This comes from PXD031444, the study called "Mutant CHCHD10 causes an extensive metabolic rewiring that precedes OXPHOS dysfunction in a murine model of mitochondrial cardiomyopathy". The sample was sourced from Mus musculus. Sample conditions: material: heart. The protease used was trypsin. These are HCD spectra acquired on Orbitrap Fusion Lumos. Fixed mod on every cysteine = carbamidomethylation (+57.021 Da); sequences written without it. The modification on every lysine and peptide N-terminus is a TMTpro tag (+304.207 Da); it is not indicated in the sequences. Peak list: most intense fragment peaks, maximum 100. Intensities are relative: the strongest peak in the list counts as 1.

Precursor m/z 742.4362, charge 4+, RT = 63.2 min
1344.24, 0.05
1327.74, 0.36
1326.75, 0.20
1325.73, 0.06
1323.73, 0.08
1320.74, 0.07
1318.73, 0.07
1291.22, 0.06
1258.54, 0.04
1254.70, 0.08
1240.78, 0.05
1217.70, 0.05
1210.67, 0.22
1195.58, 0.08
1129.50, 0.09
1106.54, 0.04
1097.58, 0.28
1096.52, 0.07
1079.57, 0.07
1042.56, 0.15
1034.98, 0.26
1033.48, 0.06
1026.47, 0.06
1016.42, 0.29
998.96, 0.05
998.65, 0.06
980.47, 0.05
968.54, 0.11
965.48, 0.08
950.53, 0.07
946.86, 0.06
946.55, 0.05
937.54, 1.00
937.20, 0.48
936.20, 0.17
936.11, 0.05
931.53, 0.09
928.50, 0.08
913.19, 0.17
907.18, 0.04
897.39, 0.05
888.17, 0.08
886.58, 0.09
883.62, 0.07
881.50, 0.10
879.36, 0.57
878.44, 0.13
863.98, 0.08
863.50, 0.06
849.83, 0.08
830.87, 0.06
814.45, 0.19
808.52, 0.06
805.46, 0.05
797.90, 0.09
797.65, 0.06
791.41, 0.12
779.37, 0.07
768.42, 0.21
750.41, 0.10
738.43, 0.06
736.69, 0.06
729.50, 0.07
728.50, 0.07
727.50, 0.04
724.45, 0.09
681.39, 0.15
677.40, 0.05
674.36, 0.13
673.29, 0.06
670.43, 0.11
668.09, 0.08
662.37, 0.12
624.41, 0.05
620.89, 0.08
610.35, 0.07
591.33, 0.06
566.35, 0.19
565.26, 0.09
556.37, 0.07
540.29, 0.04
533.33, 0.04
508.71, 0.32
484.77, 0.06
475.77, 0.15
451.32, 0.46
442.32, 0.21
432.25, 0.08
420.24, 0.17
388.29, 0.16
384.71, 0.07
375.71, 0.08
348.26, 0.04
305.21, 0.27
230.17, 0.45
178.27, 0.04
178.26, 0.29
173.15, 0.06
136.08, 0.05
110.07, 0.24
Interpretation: DIEESSMVKVELDKK (99%)
Monoisotopic mass: 2965.7152 Da | Error: +0.2 ppm | Share of listed intensity explained: 24% | Cleavages seen: 14 of 14 | Organism: Mus musculus | Precursor neutral mass: 2965.716 Da | Residues the ladder does not order: none
Peaks accounted for: whole tag (305.21), b1 (420.24), y2++ (442.32), y1 (451.32), b2 (533.33), y4++ (556.37), y5++ (620.89), y8+++ (624.41), b3 (662.37), y9+++ (668.09), y6++ (670.43), b4 (791.41), b9++ (814.45), y14+++ (849.83), b10++ (863.98), b5 (878.44), y2 (883.62), y7++ (886.58), b11++ (928.50), y8++ (936.11), b6 (965.48), y3 (998.65), b13++ (1042.56), b7 (1096.52), b8 (1195.58), y13++ (1217.70), y5 (1240.78)